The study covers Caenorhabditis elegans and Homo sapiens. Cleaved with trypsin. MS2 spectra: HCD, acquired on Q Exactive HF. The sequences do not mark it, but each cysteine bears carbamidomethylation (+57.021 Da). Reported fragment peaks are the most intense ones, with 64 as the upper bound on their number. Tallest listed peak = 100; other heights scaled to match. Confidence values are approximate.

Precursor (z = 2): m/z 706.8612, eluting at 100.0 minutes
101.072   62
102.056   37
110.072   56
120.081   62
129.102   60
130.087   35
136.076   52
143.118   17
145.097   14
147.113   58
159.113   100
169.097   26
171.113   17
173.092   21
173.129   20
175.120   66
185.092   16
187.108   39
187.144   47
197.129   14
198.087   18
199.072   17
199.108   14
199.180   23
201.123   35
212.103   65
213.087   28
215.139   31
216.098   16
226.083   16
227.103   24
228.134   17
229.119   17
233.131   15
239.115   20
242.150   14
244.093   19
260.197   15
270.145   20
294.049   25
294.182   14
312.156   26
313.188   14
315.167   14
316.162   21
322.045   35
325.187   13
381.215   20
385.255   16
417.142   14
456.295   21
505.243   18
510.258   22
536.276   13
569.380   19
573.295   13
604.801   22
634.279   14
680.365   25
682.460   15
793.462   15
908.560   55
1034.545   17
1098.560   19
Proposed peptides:
* SVQSAM(ox)LGIESFK (almost certain)
Precursor mass error: +4.3 ppm
Share of listed intensity explained: 35%
Cleavages seen: 7 of 12
Species: Caenorhabditis elegans
Order not fixed by the main ion series: S1-V2, S4-L7, G8-I9
Peak annotations: {"101.072": "imm(Q)", "102.056": "imm(E)", "120.081": "imm(F)", "129.102": "y1-H2O", "130.087": "y1-NH3", "147.113": "y1", "159.113": "a2", "169.097": "b2-H2O", "187.108": "b2", "294.182": "y2", "315.167": "b3", "381.215": "y3", "510.258": "y4", "604.801": "y11-H2O++", "680.365": "y6", "1098.560": "y10"}